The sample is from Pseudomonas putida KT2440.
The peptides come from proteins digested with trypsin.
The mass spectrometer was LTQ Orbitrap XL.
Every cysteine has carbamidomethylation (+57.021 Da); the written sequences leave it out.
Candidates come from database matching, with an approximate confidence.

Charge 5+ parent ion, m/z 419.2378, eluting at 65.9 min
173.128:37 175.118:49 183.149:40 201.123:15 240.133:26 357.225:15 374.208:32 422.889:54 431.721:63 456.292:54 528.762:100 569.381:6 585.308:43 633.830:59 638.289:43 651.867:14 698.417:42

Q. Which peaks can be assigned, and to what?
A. 175.12: y1; 374.21: y6²⁺; 431.72: y7²⁺; 528.76: y9²⁺; 585.31: y10²⁺; 633.83: y11²⁺; 422.89: y11³⁺; 357.23: b3; 456.29: b4; 569.38: b5; 698.42: b6

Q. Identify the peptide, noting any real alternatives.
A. TRVVLEKPIGHDLESSRR (near certain, 99%)

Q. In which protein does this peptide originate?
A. Glucose-6-phosphate 1-dehydrogenase (zwfA, Q88P31), residues 139 to 156.

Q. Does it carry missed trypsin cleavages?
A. 2, after R2 and R17.

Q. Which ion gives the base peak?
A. m/z 528.762 is identified as y9²⁺, representing the last 9 residues (GHDLESSRR), charge 2+.